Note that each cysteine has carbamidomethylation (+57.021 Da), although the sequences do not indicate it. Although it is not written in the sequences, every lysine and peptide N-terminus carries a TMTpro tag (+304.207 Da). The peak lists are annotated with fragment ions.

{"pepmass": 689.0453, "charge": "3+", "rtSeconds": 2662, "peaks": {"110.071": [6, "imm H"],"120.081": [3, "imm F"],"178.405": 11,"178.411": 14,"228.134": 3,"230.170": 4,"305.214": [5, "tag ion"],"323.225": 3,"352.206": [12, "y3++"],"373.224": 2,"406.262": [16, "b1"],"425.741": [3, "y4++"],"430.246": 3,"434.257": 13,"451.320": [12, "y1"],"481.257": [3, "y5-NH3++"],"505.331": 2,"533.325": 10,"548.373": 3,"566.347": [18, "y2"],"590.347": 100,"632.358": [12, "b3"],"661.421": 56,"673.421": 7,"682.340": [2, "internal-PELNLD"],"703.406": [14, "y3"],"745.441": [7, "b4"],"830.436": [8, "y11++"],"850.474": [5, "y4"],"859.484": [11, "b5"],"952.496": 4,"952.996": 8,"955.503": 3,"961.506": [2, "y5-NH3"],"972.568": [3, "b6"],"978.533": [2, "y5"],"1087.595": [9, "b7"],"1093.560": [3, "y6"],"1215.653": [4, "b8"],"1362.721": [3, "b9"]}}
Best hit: TPELNLDQFHDK [0.99]
Modified residues: only the fixed ones
Formula: C80[13C]14H147N19[15N]4O28
Monoisotopic mass: 2064.1137 Da
Mass error: +0.2 ppm
Share of listed intensity explained: 40%
Backbone bonds with an ion: 10 of 11
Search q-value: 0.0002
Protein match: Calnexin (CANX, P27824)
Precursor neutral mass: 2064.114 Da
Order taken from the database: P2-E3

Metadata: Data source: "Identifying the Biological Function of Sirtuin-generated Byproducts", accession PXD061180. The sample was taken from Homo sapiens. Sample conditions: strain: HCT116; material: cell lysate; extract: soluble fraction after 48-58 °C heat gradient; multiplexed treatments: water control, O-acetyl-ADP-ribose, ADP-ribose, nicotinamide, NAD, AMP (1 mM each). The enzyme used for digestion was trypsin. The spectra come from Orbitrap Fusion Lumos, and fragmentation was by HCD.